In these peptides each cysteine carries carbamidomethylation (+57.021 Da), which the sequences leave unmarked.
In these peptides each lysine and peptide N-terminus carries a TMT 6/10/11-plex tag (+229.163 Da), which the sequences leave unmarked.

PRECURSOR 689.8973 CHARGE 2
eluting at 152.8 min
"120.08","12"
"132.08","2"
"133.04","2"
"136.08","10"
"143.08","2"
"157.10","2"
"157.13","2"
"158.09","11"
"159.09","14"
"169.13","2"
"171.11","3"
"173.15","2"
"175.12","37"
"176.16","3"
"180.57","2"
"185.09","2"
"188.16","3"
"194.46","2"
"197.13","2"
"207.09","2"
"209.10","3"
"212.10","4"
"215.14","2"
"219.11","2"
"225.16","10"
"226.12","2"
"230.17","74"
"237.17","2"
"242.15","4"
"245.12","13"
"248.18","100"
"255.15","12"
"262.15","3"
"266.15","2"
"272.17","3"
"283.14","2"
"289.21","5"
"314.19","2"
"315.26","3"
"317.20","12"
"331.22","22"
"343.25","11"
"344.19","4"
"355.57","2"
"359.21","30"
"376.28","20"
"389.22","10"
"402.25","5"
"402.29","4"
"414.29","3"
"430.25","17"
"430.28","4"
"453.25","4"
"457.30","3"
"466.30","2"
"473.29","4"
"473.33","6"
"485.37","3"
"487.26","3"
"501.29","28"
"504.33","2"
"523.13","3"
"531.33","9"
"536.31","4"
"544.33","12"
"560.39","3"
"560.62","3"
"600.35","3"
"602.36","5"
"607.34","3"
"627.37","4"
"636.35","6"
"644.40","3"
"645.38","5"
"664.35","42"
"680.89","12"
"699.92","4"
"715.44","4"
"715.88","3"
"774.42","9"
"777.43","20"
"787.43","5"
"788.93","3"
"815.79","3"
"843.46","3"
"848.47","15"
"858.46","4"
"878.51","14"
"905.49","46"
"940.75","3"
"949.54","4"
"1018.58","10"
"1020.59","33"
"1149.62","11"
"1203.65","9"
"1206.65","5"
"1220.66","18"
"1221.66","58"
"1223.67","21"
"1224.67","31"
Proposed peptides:
- EAAYLAGLVSR - 0.99
Precursor mass error: -1.3 ppm
Explained intensity: 47%
From protein: Heat shock 70 kDa protein 12B (HSPA12B, Q96MM6)
Species: Homo sapiens
Explained peaks:
mz,ion
175.12,y1+
262.15,y2+
531.33,y5+
602.36,y6+
715.44,y7+
878.51,y8+
949.54,y9+
1020.59,y10+
359.21,b1+
430.25,b2+
501.29,b3+
664.35,b4+
777.43,b5+
848.47,b6+
905.49,b7+
1018.58,b8+
158.09,y1-NH3+
245.12,y2-NH3+
344.19,y3-NH3+
331.22,a1+
402.25,a2+
473.29,a3+
636.35,a4+
680.89,p-H2O++
242.15,internal LAG
136.08,imm Y
230.17,intact tag

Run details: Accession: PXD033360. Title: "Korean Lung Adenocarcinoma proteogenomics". The sample was prepared from Homo sapiens. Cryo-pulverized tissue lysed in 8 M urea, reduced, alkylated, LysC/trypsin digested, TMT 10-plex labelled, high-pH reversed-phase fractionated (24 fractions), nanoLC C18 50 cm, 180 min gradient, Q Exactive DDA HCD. The proteins had been digested by trypsin. The peptide ions were fragmented by HCD; the mass spectrometer was Q Exactive.